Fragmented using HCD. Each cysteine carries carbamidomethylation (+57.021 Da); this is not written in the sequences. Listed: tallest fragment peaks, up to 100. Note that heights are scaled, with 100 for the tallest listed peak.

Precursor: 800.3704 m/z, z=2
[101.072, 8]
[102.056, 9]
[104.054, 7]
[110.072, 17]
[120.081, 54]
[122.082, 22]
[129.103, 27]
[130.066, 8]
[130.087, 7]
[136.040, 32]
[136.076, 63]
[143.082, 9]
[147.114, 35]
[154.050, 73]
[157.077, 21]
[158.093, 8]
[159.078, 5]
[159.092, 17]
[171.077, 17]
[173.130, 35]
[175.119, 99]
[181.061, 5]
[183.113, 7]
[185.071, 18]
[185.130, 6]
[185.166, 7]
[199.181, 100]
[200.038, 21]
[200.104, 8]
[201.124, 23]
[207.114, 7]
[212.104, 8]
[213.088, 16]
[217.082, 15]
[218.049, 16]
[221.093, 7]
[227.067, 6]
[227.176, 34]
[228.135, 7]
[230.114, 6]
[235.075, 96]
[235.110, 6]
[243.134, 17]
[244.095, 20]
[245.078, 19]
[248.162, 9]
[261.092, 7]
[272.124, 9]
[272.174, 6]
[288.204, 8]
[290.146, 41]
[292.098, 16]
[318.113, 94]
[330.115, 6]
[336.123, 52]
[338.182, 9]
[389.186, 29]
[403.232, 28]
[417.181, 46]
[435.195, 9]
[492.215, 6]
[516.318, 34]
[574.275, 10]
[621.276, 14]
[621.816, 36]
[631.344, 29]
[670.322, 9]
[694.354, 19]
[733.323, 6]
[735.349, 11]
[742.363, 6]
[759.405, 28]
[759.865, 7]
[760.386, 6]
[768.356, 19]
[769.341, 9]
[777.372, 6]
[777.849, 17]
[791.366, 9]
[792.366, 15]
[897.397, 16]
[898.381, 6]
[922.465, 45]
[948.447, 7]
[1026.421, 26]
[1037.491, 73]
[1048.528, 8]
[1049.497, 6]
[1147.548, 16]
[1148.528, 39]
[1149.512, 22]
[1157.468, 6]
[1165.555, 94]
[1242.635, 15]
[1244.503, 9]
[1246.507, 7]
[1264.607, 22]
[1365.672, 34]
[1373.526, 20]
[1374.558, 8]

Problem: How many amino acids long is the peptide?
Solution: Length: 13 residues.

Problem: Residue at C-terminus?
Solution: R, arginine.

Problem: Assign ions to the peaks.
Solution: 101.072 Q immonium, 104.054 M immonium, 136.076 Y immonium, 158.093 y1-NH3, 171.077 b2-CH4SO, 173.130 TV-CO internal, 175.119 y1, 183.113 TV-H2O internal, 199.181 LI-CO internal, 201.124 TV internal, 227.176 LI internal, 228.135 VQ internal, 235.075 b2, 244.095 QD internal, 272.124 b3-CH4SO, 290.146 y2, 318.113 b3-H2O, 336.123 b3, 403.232 y3, 417.181 b4-H2O, 435.195 b4, 516.318 y4, 574.275 y9-H2O^2, 631.344 y5, 759.405 y6, 791.366 prec-H2O^2, 922.465 y7, 1037.491 y8, 1147.548 y9-H2O, 1148.528 y9-NH3, 1165.555 y9, 1264.607 y10, 1365.672 y11

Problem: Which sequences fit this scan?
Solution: SM[Oxidation]TVQDYQDLIDR (confidence 90%)